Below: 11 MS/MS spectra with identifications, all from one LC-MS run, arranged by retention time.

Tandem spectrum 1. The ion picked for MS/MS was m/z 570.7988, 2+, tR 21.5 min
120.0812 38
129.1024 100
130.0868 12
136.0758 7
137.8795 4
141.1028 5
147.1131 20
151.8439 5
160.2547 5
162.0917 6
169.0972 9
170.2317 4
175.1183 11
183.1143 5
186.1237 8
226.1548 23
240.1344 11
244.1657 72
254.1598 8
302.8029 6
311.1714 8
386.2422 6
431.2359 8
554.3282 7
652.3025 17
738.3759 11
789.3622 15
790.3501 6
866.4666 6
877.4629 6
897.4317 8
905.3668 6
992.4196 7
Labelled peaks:
| m/z | ion |
|---|---|
| 147.1131 | y1 |
| 244.1657 | y2 |
| 386.2422 | y4 |
| 554.3282 | y6 |
| 897.4317 | b9 |
| 129.1024 | y1-H2O |
| 130.0868 | y1-NH3 |
| 226.1548 | y2-H2O |
| 183.1143 | b2-NH3 |
| 311.1714 | b3-H2O |
| 240.1344 | int. PAA |
Peptide call: KAEEEPAAAPK
Probability correct: 0.90
Other contenders: -
Modified residues: none
Monoisotopic mass: 1139.5823 Da
Neutral mass: 1139.583 Da

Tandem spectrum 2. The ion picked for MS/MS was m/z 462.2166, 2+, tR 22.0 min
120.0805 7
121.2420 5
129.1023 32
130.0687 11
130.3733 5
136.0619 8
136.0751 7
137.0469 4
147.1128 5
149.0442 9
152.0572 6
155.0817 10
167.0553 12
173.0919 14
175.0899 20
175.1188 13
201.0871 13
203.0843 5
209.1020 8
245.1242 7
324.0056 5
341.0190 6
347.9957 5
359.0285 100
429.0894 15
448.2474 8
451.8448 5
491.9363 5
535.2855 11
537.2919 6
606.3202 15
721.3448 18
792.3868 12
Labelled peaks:
| m/z | ion |
|---|---|
| 175.1188 | y1 |
| 448.2474 | y4 |
| 535.2855 | y5 |
| 606.3202 | y6 |
| 721.3448 | y7 |
| 792.3868 | y8 |
| 203.0843 | b2 |
| 245.1242 | y2-NH3 |
| 175.0899 | a2 |
Peptide call: MADASSVSR
Probability correct: 0.99
Other contenders: -
Modified residues: none
Monoisotopic mass: 922.4178 Da
Neutral mass: 922.419 Da

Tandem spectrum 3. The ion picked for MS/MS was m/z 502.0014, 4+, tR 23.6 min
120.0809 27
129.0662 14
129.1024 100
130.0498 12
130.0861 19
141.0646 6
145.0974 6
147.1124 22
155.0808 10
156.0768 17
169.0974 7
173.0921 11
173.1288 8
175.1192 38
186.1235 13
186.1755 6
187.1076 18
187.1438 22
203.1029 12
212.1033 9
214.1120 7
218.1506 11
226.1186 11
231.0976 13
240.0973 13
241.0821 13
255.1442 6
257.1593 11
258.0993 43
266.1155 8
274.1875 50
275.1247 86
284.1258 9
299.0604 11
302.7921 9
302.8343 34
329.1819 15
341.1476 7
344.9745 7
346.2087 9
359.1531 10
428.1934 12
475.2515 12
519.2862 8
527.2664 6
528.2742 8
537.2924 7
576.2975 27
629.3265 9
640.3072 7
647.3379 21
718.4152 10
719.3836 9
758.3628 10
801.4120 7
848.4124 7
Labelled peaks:
| m/z | ion |
|---|---|
| 147.1124 | y1 |
| 218.1506 | y2 |
| 346.2087 | y3 |
| 475.2515 | y4 |
| 576.2975 | y5 |
| 647.3379 | y6 |
| 186.1235 | b2 |
| 801.4120 | b8 |
| 129.1024 | y1-H2O |
| 130.0861 | y1-NH3 |
| 329.1819 | y3-NH3 |
| 629.3265 | y6-H2O |
| 758.3628 | y7-NH3 |
| 169.0974 | b2-NH3 |
Peptide call: KGEGKATEQATEQATEQAK
Probability correct: 0.90
Other contenders: -
Modified residues: none
Monoisotopic mass: 2003.9760 Da
Neutral mass: 2003.976 Da

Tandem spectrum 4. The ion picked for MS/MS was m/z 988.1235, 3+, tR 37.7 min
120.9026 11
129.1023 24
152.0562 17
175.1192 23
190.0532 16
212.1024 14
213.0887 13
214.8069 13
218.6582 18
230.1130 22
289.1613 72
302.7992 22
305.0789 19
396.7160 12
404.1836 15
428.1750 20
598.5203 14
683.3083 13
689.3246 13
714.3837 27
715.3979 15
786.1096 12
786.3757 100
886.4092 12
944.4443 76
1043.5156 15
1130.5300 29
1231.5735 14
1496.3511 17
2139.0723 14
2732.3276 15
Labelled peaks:
| m/z | ion |
|---|---|
| 175.1192 | y1 |
| 289.1613 | y2 |
| 404.1836 | y3 |
| 689.3246 | y6 |
| 786.3757 | y7 |
| 944.4443 | y9 |
| 1043.5156 | y10 |
| 1130.5300 | y11 |
| 1231.5735 | y12 |
| 212.1024 | b2 |
| 428.1750 | b4 |
| 230.1130 | int. TQ |
Peptide call: NPTDTTGAGAGAGVTQGSSTTSVGTPGVEDNR
Probability correct: 0.90
Other contenders: -
Modified residues: none
Monoisotopic mass: 2961.3548 Da
Neutral mass: 2961.349 Da

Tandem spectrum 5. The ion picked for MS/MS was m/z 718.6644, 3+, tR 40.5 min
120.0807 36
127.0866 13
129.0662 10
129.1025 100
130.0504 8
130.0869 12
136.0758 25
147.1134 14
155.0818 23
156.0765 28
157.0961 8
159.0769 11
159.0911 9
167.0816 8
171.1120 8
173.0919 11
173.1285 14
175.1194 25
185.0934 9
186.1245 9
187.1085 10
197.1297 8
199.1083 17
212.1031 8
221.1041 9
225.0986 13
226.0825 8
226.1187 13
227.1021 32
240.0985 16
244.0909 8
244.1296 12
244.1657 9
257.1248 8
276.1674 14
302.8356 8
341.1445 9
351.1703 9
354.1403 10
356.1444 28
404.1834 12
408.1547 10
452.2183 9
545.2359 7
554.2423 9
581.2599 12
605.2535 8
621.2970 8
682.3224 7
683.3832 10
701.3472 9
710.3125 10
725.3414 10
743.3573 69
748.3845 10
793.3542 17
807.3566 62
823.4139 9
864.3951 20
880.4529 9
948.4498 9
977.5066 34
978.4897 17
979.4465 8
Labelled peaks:
| m/z | ion |
|---|---|
| 147.1134 | y1 |
| 351.1703 | y3 |
| 452.2183 | y4 |
| 581.2599 | y5 |
| 710.3125 | y6 |
| 807.3566 | y7 |
| 404.1834 | y7^2+ |
| 793.3542 | b6 |
| 864.3951 | b7 |
| 129.1025 | y1-H2O |
| 130.0869 | y1-NH3 |
| 186.1245 | y2-H2O |
| 187.1085 | y2-NH3 |
| 743.3573 | y7-CH4SO |
| 545.2359 | b9-NH3^2+ |
| 356.1444 | int. PEE |
| 120.0807 | immonium F |
Peptide call: KMFEEQANQQIPEETM(ox)GK
Probability correct: 0.90
Other contenders: -
Modified residues: oxidation on M16
Monoisotopic mass: 2152.9769 Da
Neutral mass: 2152.971 Da

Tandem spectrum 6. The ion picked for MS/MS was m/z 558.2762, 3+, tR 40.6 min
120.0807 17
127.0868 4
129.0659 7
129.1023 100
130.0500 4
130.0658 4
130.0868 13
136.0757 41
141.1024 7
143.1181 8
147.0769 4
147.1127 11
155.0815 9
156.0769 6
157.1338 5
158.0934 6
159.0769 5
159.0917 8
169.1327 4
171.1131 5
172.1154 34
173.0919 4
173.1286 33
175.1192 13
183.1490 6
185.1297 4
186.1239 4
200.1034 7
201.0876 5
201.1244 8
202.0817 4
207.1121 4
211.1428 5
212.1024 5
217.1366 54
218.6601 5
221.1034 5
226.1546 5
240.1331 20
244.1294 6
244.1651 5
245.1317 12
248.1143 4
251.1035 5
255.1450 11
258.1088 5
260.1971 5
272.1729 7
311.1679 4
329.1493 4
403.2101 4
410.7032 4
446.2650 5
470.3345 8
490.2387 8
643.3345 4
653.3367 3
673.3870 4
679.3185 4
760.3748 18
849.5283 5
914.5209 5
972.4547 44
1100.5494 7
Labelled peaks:
| m/z | ion |
|---|---|
| 175.1192 | y1 |
| 272.1729 | y2 |
| 403.2101 | y3 |
| 490.2387 | y4 |
| 760.3748 | y7 |
| 972.4547 | y9 |
| 1100.5494 | y10 |
| 679.3185 | y13^2+ |
| 245.1317 | b2 |
| 158.0934 | y1-NH3 |
| 255.1450 | y2-NH3 |
| 217.1366 | a2 |
| 200.1034 | int. AGA |
| 258.1088 | int. GAE |
Peptide call: MLAGAEKPDGNVSMPR
Probability correct: 0.99
Other contenders: -
Modified residues: none
Monoisotopic mass: 1671.8073 Da
Neutral mass: 1671.807 Da

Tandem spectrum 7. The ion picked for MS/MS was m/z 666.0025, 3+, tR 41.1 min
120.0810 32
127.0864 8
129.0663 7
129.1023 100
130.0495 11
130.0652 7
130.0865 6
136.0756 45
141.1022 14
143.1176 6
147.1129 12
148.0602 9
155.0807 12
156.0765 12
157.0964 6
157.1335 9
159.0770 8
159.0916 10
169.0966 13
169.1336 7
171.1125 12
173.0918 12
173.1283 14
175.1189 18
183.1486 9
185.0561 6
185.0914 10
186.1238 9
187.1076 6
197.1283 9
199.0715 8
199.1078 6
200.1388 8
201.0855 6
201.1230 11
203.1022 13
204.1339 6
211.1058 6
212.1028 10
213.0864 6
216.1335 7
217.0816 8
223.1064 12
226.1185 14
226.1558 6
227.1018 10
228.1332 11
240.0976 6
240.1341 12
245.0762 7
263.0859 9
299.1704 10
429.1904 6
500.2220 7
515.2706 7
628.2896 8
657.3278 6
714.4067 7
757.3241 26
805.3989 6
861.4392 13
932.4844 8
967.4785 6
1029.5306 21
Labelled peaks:
| m/z | ion |
|---|---|
| 861.4392 | y8 |
| 932.4844 | y9 |
| 1029.5306 | y10 |
| 515.2706 | y10^2+ |
| 429.1904 | b4 |
| 500.2220 | b5 |
| 628.2896 | b7 |
| 757.3241 | b8 |
| 967.4785 | b10 |
| 120.0810 | immonium F |
Peptide call: SGFHAGAEPLPADESLRKGG
Probability correct: 0.90
Other contenders: -
Modified residues: none
Monoisotopic mass: 1994.9810 Da
Neutral mass: 1994.986 Da

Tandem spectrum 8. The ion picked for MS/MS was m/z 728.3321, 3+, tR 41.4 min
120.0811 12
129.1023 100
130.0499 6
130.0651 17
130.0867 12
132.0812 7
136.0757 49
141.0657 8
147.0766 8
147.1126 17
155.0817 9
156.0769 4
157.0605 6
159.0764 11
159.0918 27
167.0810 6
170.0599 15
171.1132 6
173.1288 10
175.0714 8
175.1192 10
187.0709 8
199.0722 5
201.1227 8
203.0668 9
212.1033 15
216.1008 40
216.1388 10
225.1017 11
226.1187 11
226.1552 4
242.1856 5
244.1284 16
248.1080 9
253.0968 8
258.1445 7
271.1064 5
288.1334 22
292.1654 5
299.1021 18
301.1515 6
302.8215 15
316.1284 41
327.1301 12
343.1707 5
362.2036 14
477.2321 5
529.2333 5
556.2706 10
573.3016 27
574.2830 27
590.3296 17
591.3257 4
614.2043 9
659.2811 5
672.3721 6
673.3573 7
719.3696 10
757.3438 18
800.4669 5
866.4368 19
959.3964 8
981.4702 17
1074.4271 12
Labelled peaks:
| m/z | ion |
|---|---|
| 175.1192 | y1 |
| 590.3296 | y5 |
| 719.3696 | y6 |
| 866.4368 | y7 |
| 981.4702 | y8 |
| 187.0709 | b2 |
| 343.1707 | b3 |
| 529.2333 | b5 |
| 757.3438 | b7 |
| 959.3964 | b9 |
| 1074.4271 | b10 |
| 659.2811 | b12^2+ |
| 573.3016 | y5-NH3 |
| 159.0764 | a2 |
| 477.2321 | int. FESL |
| 120.0811 | immonium F |
Peptide call: ADRGELDSDDKDFESLQSR
Probability correct: 0.99
Other contenders: -
Modified residues: none
Monoisotopic mass: 2181.9774 Da
Neutral mass: 2181.974 Da

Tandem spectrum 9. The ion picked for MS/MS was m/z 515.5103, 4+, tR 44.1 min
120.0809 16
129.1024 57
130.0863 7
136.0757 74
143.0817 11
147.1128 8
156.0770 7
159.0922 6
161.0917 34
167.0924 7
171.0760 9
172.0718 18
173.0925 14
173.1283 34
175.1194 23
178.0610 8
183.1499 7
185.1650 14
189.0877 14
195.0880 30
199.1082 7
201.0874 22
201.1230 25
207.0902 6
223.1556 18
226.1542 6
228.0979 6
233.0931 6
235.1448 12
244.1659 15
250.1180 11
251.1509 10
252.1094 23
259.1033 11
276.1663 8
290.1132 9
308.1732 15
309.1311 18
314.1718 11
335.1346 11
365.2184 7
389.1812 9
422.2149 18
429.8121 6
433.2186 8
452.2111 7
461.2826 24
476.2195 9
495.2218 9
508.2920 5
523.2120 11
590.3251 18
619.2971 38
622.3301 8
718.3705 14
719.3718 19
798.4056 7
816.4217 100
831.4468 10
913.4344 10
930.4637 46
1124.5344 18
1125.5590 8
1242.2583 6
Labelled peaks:
| m/z | ion |
|---|---|
| 175.1194 | y1 |
| 276.1663 | y2 |
| 461.2826 | y4 |
| 590.3251 | y5 |
| 719.3718 | y6 |
| 816.4217 | y7 |
| 930.4637 | y8 |
| 1124.5344 | y10 |
| 189.0877 | b2 |
| 523.2120 | b5 |
| 798.4056 | y7-H2O |
| 913.4344 | y8-NH3 |
| 171.0760 | b2-H2O |
| 228.0979 | b3-H2O |
| 161.0917 | a2 |
| 495.2218 | a5 |
| 259.1033 | int. SGN |
| 308.1732 | int. IGH |
| 309.1311 | int. GHN |
| 335.1346 | int. GNY |
| 422.2149 | int. IGHN |
| 136.0757 | immonium Y |
Peptide call: TSGNYVTVIGHNPEEGKTR
Probability correct: 0.99
Other contenders: -
Modified residues: none
Monoisotopic mass: 2058.0130 Da
Neutral mass: 2058.012 Da

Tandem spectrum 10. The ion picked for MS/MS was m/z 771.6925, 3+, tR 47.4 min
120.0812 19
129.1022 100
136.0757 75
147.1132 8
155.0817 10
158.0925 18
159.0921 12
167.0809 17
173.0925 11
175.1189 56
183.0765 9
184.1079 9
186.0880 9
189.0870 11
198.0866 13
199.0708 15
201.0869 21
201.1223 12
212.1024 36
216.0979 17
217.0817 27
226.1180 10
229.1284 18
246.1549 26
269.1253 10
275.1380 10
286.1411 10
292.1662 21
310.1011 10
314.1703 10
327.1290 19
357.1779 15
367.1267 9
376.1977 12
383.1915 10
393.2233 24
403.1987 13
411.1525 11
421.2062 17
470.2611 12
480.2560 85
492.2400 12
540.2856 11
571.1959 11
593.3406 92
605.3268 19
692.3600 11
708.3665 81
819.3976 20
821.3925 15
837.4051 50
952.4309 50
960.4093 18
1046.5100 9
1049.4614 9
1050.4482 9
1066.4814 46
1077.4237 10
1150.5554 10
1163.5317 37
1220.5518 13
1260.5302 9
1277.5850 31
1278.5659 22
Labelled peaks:
| m/z | ion |
|---|---|
| 175.1189 | y1 |
| 246.1549 | y2 |
| 393.2233 | y3 |
| 480.2560 | y4 |
| 593.3406 | y5 |
| 708.3665 | y6 |
| 837.4051 | y7 |
| 952.4309 | y8 |
| 1066.4814 | y9 |
| 1163.5317 | y10 |
| 1220.5518 | y11 |
| 1277.5850 | y12 |
| 292.1662 | b2 |
| 421.2062 | b3 |
| 492.2400 | b4 |
| 605.3268 | b5 |
| 692.3600 | b6 |
| 821.3925 | b7 |
| 158.0925 | y1-NH3 |
| 229.1284 | y2-NH3 |
| 376.1977 | y3-NH3 |
| 819.3976 | y7-H2O |
| 1049.4614 | y9-NH3 |
| 1260.5302 | y12-NH3 |
| 275.1380 | b2-NH3 |
| 403.1987 | b3-H2O |
| 155.0817 | int. GP |
| 173.0925 | int. EA-CO |
| 183.0765 | int. EA-H2O |
| 184.1079 | int. PN-CO |
| 186.0880 | int. QG |
| 189.0870 | int. SE-CO |
| 198.0866 | int. SQ-H2O |
| 199.0708 | int. SE-H2O |
| 201.0869 | int. EA |
| 201.1223 | int. LS |
| 212.1024 | int. PN |
| 216.0979 | int. SQ |
| 217.0817 | int. SE |
| 269.1253 | int. GPN |
| 314.1703 | int. EAL |
| 327.1290 | int. PND |
| 571.1959 | int. PNDED |
| 120.0812 | immonium F |
| 136.0757 | immonium Y |
Peptide call: YKEALSESQGGPNDEDLSFAR
Probability correct: 0.99
Other contenders: -
Modified residues: none
Monoisotopic mass: 2312.0557 Da
Neutral mass: 2312.056 Da

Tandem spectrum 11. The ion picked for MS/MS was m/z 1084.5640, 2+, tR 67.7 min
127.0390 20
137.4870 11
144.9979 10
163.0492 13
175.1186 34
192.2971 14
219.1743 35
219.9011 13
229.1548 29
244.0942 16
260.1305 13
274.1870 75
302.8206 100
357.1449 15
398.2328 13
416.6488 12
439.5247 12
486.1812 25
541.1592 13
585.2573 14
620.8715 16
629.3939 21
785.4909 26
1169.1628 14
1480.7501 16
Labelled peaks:
| m/z | ion |
|---|---|
| 175.1186 | y1 |
| 274.1870 | y2 |
| 629.3939 | y5 |
| 785.4909 | y6 |
| 620.8715 | y10^2+ |
| 357.1449 | b3 |
| 486.1812 | b4 |
| 585.2573 | b5 |
Peptide call: (ac)-ADQEVDLDNIIDRLLEVR
Probability correct: 0.90
Other contenders: -
Modified residues: acetylation on the N-terminus
Monoisotopic mass: 2167.1121 Da
Neutral mass: 2167.113 Da

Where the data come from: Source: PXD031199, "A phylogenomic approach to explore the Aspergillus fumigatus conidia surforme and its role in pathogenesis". The sample: material: conidial surface peptides (trypsin shaving); medium: potato dextrose agar. The proteins were cleaved with trypsin. Data acquired on Q Exactive HF.